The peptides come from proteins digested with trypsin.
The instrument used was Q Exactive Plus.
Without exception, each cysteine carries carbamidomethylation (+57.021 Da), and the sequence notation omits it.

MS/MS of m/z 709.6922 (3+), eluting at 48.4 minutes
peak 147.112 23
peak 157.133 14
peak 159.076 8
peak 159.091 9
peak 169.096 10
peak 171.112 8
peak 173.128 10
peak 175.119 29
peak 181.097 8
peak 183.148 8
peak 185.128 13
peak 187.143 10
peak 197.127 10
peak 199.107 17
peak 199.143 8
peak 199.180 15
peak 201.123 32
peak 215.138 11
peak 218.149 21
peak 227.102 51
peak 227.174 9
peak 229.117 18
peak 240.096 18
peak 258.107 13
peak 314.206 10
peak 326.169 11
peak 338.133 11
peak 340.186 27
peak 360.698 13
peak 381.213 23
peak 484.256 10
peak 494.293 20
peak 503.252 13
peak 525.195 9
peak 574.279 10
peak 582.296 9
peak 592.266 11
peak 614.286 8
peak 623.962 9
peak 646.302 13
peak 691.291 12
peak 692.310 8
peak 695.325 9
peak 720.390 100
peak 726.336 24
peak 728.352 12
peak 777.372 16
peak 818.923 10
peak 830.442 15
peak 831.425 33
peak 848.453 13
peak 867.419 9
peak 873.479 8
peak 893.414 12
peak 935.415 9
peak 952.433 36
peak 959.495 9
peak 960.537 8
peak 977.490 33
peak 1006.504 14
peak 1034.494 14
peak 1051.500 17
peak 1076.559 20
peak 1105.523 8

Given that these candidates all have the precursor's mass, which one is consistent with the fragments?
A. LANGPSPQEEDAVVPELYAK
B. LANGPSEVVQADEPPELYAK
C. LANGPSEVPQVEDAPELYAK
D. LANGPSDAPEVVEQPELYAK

D (LANGPSDAPEVVEQPELYAK). Totals of matched b and y ions: 7 for A, 7 for B, 7 for C and 13 for D.

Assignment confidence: 99%
Labelled peaks:
720.39 → y6
227.10 → internal PE
952.43 → b10
977.49 → y8
831.43 → y7-NH3
201.12 → y2-NH3
340.19 → internal PEL
726.34 → b8
381.21 → y3
147.11 → y1
218.15 → y2
1076.56 → y9
494.29 → y4
229.12 → internal EV
240.10 → internal EQ-H2O
199.11 → internal PE-CO
1051.50 → b11
830.44 → y7-H2O
157.13 → a2
258.11 → internal EQ
185.13 → b2
360.70 → y6++
503.25 → internal PELY
848.45 → y7
326.17 → internal PEV
169.10 → internal AP
935.42 → b10-NH3
199.14 → internal VV